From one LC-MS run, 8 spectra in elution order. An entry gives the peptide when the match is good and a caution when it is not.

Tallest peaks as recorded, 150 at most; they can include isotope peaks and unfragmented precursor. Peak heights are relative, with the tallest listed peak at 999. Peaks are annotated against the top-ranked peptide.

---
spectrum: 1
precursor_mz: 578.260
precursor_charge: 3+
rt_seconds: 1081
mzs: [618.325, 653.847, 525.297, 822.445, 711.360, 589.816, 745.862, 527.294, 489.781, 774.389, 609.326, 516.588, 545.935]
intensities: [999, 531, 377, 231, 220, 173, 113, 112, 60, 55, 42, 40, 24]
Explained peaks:
| m/z | ion |
|---|---|
| 527.294 | y5 |
| 822.445 | y8 +PPT |
| 489.781 | y9++ +R |
| 525.297 | y10++ +A |
| 589.816 | y11++ +E |
| 618.325 | y12++ +G |
| 653.847 | y13++ +A |
| 711.360 | y14++ +D |
| 609.326 | y12-H2O++ |
| 774.389 | y16-H3PO4++ |
Putative peptide: SGS[Phospho]DAGEARPPTPASPR, probability 65%; else S[Phospho]GSDAGEARPPTPASPR, probability 30%
Too few site-determining ions to place the modification firmly.

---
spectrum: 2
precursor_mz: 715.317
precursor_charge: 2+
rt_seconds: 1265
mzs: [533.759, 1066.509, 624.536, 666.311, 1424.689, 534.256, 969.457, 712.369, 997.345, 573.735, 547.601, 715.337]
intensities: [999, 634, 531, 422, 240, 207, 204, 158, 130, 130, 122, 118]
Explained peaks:
| m/z | ion |
|---|---|
| 712.369 | y6 |
| 969.457 | y8 +PC[Carbamidomethyl] |
| 1066.509 | y9 +P |
| 533.759 | y9++ |
| 534.256 | y9++ 13C |
Putative peptide: S[Phospho]PVPPC[Carbamidomethyl]PSPQQR, probability 90%
Residues the ladder does not order: S1-V3, P5-C6, P7-R12

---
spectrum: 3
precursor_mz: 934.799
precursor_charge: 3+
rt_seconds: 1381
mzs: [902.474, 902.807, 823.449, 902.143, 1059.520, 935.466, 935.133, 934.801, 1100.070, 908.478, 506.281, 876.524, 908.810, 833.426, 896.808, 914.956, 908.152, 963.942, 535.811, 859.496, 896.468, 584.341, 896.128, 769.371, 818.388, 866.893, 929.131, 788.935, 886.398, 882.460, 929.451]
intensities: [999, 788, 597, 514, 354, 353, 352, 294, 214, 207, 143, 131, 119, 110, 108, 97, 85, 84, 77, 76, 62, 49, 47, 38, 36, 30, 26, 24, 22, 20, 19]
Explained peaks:
| m/z | ion |
|---|---|
| 506.281 | y4 |
| 833.426 | y7 +PTE |
| 1059.520 | y9 +PE |
| 866.893 | y15++ |
| 963.942 | y17++ +PP |
| 876.524 | b8 |
| 535.811 | b10++ +PP |
| 584.341 | b11++ +P |
| 788.935 | b15++ |
| 769.371 | y14-H3PO4++ |
| 914.956 | y17-H3PO4++ |
| 859.496 | b8-NH3 |
| 823.449 | b16-H3PO4++ |
| 1100.070 | b21-H3PO4++ |
| 902.143 | parent-H3PO4+++ |
| 929.131 | parent-NH3+++ |
| 934.801 | parent+++ |
| 902.474 | parent-H3PO4+++ 13C |
| 902.807 | parent-H3PO4+++ 13C2 |
| 935.133 | parent+++ 13C |
| 935.466 | parent+++ 13C2 |
Putative peptide: RRPGAQPLPPPPPSQS[Phospho]PEPTEPHPR, probability 90%
Residues the ladder does not order: R1-L8, P12-Q15, P17-E18, P19-E21, P22-R25

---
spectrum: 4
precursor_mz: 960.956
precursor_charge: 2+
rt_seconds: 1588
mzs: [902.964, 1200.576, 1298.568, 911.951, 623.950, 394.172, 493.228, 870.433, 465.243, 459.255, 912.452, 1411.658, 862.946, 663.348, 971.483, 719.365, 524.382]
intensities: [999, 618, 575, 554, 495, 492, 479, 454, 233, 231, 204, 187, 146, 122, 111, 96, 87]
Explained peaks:
| m/z | ion |
|---|---|
| 459.255 | y4 |
| 1298.568 | y13 |
| 1411.658 | y14 +I |
| 870.433 | y9-H3PO4 |
| 971.483 | y10-H3PO4 |
| 1200.576 | y13-H3PO4 |
| 394.172 | b4-NH3 |
| 663.348 | b7-NH3 |
| 911.951 | parent-H3PO4++ |
| 912.452 | parent-H3PO4++ 13C |
Putative peptide: QPGQVIGATTPSTGS[Phospho]PTNK, probability 55%; else QPGQVIGATTPS[Phospho]TGSPTNK, probability 20%; else QPGQVIGATTPST[Phospho]GSPTNK, probability 5%
Too few site-determining ions to place the modification firmly.

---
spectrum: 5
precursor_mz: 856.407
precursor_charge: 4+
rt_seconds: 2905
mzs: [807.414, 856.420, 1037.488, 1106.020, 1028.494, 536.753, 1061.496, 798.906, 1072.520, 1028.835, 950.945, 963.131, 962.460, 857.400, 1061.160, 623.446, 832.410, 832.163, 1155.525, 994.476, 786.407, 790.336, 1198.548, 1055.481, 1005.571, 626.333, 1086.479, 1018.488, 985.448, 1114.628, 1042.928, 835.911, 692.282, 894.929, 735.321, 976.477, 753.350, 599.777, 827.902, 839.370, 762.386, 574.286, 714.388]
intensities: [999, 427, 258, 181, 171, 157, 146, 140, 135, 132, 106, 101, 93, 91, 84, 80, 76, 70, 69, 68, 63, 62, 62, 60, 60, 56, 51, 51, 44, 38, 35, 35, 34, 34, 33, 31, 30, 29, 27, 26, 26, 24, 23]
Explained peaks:
| m/z | ion |
|---|---|
| 790.336 | y6 |
| 1072.520 | y9 +PGK |
| 536.753 | y9++ |
| 1086.479 | y19++ |
| 1028.494 | y28+++ |
| 714.388 | b7 |
| 1114.628 | b11 |
| 626.333 | b12++ +H |
| 1055.481 | y9-NH3 |
| 1198.548 | y11-H3PO4 |
| 599.777 | y11-H3PO4++ |
| 1037.488 | y19-H3PO4++ |
| 1106.020 | y20-H3PO4++ |
| 856.420 | parent++++ |
| 1028.835 | y28+++ 13C |
Putative peptide: KNPVTSSTSVLHSSPLNVFMGS[Phospho]PGKEENENR, probability 55%

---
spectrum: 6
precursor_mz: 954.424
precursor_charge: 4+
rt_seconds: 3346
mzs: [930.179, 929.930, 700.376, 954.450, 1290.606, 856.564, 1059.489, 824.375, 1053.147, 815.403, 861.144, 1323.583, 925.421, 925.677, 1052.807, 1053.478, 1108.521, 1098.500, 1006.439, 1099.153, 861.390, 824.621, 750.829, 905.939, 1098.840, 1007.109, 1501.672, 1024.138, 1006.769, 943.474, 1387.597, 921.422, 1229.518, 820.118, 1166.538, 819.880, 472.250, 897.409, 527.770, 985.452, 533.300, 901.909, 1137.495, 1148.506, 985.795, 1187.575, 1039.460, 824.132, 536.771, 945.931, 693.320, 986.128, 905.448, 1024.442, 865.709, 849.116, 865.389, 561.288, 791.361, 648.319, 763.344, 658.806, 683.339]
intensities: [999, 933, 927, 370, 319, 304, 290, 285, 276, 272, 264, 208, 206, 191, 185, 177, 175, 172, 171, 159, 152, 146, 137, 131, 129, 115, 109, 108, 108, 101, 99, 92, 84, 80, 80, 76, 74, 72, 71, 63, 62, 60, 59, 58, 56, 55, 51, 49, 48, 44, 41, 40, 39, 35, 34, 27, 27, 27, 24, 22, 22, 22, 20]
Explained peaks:
| m/z | ion |
|---|---|
| 700.376 | y5 |
| 815.403 | y6 +D |
| 472.250 | y7++ +K |
| 536.771 | y8++ +E |
| 1187.575 | y9 +D |
| 658.806 | y10++ +E |
| 561.288 | b4 |
| 648.319 | b5 +S |
| 763.344 | b6 +D |
| 1137.495 | b9 +TC[Carbamidomethyl]L |
| 1059.489 | b17++ |
| 1166.538 | b19++ +VD |
| 683.339 | y5-NH3 |
| 527.770 | y8-H2O++ |
| 693.320 | y11-H3PO4++ |
| 750.829 | y12-H3PO4++ |
| 1290.606 | y21-H3PO4++ |
| 1387.597 | b23-H3PO4++ |
| 929.930 | parent-H3PO4++++ |
| 930.179 | parent-H3PO4++++ 13C |
Putative peptide: LYFHSDTC[Carbamidomethyl]LPLRPQEMEVDS[Phospho]EDEKDPEWLR, probability 90%
Residues the ladder does not order: L1-H4, T7-L9, P10-E17, V18-D19, P26-R30

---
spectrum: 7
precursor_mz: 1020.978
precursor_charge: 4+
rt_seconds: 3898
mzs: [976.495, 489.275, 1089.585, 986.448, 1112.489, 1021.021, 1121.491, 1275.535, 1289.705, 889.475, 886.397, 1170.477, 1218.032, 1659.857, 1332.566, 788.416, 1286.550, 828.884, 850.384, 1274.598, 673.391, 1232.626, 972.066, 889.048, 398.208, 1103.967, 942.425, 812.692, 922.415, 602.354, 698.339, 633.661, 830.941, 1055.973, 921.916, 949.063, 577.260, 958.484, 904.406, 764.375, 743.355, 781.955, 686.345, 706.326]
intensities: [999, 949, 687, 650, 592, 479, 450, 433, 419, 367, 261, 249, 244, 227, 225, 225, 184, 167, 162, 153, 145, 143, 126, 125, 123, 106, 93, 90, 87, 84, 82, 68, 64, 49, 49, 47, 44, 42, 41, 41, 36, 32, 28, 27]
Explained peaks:
| m/z | ion |
|---|---|
| 489.275 | y5 |
| 602.354 | y6 +L |
| 673.391 | y7 +A |
| 788.416 | y8 +D |
| 889.475 | y9 +T |
| 976.495 | y10 +S |
| 1089.585 | y11 +L |
| 1289.705 | y13 +SL |
| 698.339 | b5 |
| 942.425 | b7 +ED |
| 1286.550 | b10 +NTE |
| 764.375 | b12++ +KL |
| 828.884 | b13++ +E |
| 886.397 | b14++ +D |
| 921.916 | b15++ +A |
| 986.448 | b16++ +E |
| 1170.477 | b19++ +S[Phospho]SN |
| 1332.566 | b22++ +PNL |
| 958.484 | y10-H2O |
| 1121.491 | b19-H3PO4++ |
| 922.415 | b15++ 13C |
Putative peptide: FHINWEDNTEKLEDAES[Phospho]SNPNLQSLLSTDALPSASK, probability 60%; else FHINWEDNTEKLEDAESS[Phospho]NPNLQSLLSTDALPSASK, probability 35%
Too few site-determining ions to place the modification firmly.

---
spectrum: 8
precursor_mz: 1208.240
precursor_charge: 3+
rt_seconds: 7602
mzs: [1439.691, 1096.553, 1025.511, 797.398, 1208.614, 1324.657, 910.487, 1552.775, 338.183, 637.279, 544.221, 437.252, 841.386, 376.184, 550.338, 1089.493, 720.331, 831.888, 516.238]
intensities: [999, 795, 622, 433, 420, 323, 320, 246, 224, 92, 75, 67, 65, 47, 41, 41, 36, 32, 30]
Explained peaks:
| m/z | ion |
|---|---|
| 338.183 | y2 +YR |
| 437.252 | y3 +V |
| 550.338 | y4 +L |
| 797.398 | y6 +SC[Carbamidomethyl] |
| 910.487 | y7 +L |
| 1025.511 | y8 +D |
| 1096.553 | y9 +A |
| 1324.657 | y11 +DL |
| 1439.691 | y12 +D |
| 1552.775 | y13 +I |
| 544.221 | b5 |
| 841.386 | b8 +PSI |
Putative peptide: MNPNSPSITYDISQLFDFIDDLADLSC[Carbamidomethyl]LVYR, probability 90%
Residues the ladder does not order: M1-S5, P6-I8, T9-F18, D21-L22, S26-C27, Y30-R31

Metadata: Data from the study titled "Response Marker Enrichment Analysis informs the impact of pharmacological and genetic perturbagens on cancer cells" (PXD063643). The sample under study is from Homo sapiens. This study builds and validates an enrichment method, Response Marker Enrichment Analysis, for inferring the effects of drugs on cancer cells from proteomics data. In this phosphoproteomics set, three acute myeloid leukaemia cell lines (P31/FUJ, MV4-11, HL-60) were treated with cytarabine for 2, 6 or 24 hours or left as controls, in triplicate, to build compound activity marker signatures. Conditions of this sample: strain: MV4-11; material: acute myeloid leukaemia cell line cells; health: acute myeloid leukaemia; extract: phosphopeptide enrichment (TiO2). Protease for the digest: trypsin. Note that the instrument was Q Exactive.